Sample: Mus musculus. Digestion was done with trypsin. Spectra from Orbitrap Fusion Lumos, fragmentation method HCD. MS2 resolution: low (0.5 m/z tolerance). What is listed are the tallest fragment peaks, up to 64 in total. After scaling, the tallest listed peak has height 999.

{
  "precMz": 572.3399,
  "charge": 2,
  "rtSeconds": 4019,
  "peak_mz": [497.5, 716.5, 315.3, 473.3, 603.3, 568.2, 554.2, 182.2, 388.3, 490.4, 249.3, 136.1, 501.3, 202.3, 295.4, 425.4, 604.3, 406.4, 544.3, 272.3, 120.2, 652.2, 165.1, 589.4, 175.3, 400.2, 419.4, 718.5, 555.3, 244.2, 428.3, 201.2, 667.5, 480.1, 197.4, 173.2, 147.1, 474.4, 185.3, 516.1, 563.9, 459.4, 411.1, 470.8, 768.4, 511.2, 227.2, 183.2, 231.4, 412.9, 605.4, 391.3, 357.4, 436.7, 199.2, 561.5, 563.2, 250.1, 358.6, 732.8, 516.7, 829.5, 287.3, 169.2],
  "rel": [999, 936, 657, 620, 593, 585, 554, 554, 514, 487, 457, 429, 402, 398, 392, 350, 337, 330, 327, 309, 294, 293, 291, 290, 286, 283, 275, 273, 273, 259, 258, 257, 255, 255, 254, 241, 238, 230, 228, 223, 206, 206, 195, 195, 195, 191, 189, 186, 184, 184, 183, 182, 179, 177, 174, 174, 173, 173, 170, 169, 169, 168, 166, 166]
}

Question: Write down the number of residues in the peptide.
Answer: 10 residues long.

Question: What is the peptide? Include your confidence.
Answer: SNLLLLVTDR (confident)

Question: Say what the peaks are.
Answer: 175.3 = y1, 391.3 = y3, 490.4 = y4, 603.3 = y5, 716.5 = y6, 829.5 = y7, 202.3 = b2, 315.3 = b3, 428.3 = b4, 287.3 = a3

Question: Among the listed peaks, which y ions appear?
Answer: y1, y3, y4, y5, y6 and y7.

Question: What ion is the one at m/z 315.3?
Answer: m/z 315.3 is labelled b3, which refers to the first 3 residues (SNL), charge 1+.

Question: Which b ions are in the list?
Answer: b2, b3 and b4.

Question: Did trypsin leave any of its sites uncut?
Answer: Missed cleavages: none.